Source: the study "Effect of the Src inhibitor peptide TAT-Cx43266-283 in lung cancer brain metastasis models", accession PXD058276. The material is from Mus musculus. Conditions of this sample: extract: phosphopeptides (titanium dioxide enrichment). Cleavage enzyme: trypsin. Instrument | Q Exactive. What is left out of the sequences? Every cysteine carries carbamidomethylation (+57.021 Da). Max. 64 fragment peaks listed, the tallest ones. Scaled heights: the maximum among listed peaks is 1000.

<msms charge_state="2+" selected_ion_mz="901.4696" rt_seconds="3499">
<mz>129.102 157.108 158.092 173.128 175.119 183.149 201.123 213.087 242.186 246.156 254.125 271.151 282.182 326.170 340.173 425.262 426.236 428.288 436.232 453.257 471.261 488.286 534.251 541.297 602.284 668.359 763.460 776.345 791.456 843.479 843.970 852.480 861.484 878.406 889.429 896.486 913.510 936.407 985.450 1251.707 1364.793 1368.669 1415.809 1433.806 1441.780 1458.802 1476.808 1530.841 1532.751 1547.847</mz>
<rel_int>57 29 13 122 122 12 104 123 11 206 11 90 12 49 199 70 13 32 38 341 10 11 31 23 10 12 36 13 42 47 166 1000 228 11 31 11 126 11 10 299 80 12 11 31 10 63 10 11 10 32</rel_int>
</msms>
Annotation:
175.119: y1
246.156: y2
488.286: y4
913.510: y8
1251.707: y11
1364.793: y12
271.151: b2
776.345: b6
889.429: b7
157.108: y1-H2O
158.092: y1-NH3
471.261: y4-NH3
896.486: y8-NH3
1433.806: y13-H3PO4
1547.847: y14-H3PO4
254.125: b2-NH3
340.173: b3-H3PO4
453.257: b4-H3PO4
791.456: b7-H3PO4
1458.802: b13-H3PO4
852.480: prec-H3PO4++
426.236: int PTLN
668.359: int PTLNLE
Shortlist:
1. RNS(+79.97)LPQIPTLNLEAR: 99%
PTMs: phosphorylation on S3
Molecular formula: C74H129N24O26P
Calculated monoisotopic mass: 1800.9247 Da
Precursor error: -0.1 ppm
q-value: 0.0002
Protein: Protein-tyrosine kinase 2-beta (Ptk2b, Q9QVP9)
Location: 373-387
Order not shown by the fragments: R1-N2, P5-Q6, P8-N11, L12-E13